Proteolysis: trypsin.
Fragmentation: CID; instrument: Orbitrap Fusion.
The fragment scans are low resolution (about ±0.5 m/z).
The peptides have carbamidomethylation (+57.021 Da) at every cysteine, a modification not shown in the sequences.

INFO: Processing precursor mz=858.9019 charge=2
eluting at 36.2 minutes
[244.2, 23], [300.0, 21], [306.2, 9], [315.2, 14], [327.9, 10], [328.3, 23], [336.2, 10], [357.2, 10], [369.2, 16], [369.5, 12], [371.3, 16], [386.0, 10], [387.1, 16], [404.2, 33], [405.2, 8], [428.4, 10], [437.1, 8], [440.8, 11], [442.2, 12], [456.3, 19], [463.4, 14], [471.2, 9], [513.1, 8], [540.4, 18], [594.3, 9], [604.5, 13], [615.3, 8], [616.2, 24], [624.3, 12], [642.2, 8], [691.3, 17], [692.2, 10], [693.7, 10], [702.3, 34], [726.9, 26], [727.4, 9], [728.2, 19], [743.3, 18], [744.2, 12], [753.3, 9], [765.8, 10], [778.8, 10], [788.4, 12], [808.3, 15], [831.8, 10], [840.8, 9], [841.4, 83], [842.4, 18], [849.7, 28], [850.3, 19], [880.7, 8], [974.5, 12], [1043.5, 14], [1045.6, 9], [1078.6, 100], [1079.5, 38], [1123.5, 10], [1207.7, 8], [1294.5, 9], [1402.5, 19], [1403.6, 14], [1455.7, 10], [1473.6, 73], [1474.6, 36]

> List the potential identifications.
1. TYASSEPTHEGELAPK (prob. 99%)

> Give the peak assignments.
244.2 -> y2, 315.2 -> y3, 336.2 -> b3, 428.4 -> y4, 440.8 -> y8++, 604.5 -> y11++, 691.3 -> y13++, 702.3 -> b13++, 726.9 -> y14++, 743.3 -> y7, 808.3 -> y15++, 849.7 -> p-H2O++, 974.5 -> b9, 1078.6 -> y10, 1079.5 -> y10 13C, 1207.7 -> y11, 1294.5 -> y12, 1402.5 -> b13, 1403.6 -> b13 13C, 1455.7 -> b14-H2O, 1473.6 -> b14, 1474.6 -> b14 13C

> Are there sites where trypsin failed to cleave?
None.

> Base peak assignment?
The annotation at m/z 1078.6 is y10, which stands for the last 10 residues (PTHEGELAPK), charge 1+.

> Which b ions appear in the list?
b3, b9, b13 and b14.

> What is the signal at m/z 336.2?
The annotation at m/z 336.2 is b3, which stands for the first 3 residues (TYA), charge 1+.